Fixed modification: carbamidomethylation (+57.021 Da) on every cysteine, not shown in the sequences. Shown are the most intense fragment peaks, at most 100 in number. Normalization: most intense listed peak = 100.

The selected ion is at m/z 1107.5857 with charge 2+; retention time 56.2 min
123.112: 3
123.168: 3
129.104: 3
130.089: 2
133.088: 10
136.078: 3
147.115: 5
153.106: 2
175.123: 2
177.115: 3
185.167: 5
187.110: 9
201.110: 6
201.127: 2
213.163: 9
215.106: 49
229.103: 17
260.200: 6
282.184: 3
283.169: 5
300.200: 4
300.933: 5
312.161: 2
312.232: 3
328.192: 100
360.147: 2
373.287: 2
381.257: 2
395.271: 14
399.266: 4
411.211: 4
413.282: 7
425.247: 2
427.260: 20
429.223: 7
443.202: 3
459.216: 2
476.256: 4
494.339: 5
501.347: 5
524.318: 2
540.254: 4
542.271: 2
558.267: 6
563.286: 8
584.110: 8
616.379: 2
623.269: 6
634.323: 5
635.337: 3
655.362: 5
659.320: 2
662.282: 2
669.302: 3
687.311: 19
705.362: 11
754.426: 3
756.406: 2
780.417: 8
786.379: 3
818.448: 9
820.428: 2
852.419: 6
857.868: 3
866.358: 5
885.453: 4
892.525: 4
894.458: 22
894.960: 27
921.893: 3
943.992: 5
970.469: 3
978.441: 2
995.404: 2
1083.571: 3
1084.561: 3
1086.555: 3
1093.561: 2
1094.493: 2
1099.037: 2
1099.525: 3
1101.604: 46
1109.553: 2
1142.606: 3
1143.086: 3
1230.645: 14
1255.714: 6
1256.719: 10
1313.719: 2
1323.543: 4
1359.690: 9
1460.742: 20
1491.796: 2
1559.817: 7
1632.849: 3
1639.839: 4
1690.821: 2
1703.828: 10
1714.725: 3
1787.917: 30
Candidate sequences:
* DVIVPMVTEEPSVIAASSNGAK (0.99)
Chemical formula: C95H160N24O34S | Share of listed intensity explained: 69% | Order not shown by the fragments: D1-V2, P11-V13, S18-A21
Peak annotations: 129.104 = y1-H2O | 130.089 = y1-NH3 | 147.115 = y1 | 185.167 = int(VI-CO) | 187.110 = a2 | 201.110 = int(PM-CO) | 201.127 = y2-NH3 | 213.163 = int(VI) | 215.106 = b2 | 229.103 = int(PM) | 312.232 = int(VIV) | 328.192 = b3 | 360.147 = int(TEE) | 399.266 = a4 | 427.260 = b4 | 429.223 = int(PMVT) | 459.216 = int(VTEE) | 476.256 = y5 | 524.318 = b5 | 558.267 = int(PMVTE) | 563.286 = y6 | 634.323 = y7 | 655.362 = b6 | 687.311 = int(PMVTEE) | 705.362 = y8 | 754.426 = b7 | 780.417 = y16(2+) | 818.448 = y9 | 885.453 = y18-H2O(2+) | 894.458 = y18(2+) | 894.960 = y18(2+)+i | 943.992 = y19(2+) | 1101.604 = y12 | 1230.645 = y13 | 1359.690 = y14 | 1460.742 = y15 | 1491.796 = b14-H2O | 1559.817 = y16 | 1787.917 = y18

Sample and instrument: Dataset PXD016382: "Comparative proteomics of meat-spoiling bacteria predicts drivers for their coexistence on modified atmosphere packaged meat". Conditions of this sample: material: bacterial cells; medium: meat simulation medium; time: exponential growth phase. The proteins had been digested by trypsin. The instrument in this experiment was Q Exactive HF-X; ions were fragmented by HCD.